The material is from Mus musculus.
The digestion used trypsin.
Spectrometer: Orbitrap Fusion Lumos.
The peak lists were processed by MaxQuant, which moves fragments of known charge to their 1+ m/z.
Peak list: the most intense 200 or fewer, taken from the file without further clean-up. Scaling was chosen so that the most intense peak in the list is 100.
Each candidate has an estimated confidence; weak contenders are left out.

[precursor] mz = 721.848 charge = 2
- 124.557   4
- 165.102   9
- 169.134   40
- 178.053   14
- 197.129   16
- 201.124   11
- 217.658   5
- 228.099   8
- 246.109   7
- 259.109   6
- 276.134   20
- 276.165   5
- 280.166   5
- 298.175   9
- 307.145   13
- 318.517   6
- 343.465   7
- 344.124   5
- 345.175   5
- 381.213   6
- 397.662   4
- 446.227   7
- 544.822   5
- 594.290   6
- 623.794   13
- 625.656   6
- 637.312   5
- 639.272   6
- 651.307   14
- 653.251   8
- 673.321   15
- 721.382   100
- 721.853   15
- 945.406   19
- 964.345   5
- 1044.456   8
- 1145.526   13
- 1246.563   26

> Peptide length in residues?
The peptide has 12 residues.

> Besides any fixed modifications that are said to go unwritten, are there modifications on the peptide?
Yes, this peptide carries carbamidomethylation on C6 and carbamidomethylation on C11.

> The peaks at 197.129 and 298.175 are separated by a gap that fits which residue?
The interval measures 101.046 and matches threonine (T), residue mass 101.048.

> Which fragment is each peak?
307.145 y2 +C[Carbamidomethyl]K | 945.406 y7 | 1044.456 y8 +V | 1145.526 y9 +T | 1246.563 y10 +T | 623.794 y10(2+) | 673.321 y11(2+) +V | 197.129 b2 +PV | 298.175 b3 +T | 280.166 b3-18 | 381.213 b4-18 | 169.134 a2 | 721.853 precursor(2+) | 201.124 internal VT

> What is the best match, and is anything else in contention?
PVTTVC[Carbamidomethyl]QHNVC[Carbamidomethyl]K
Assignment confidence: confident, 99%
Lower-ranked matches: none close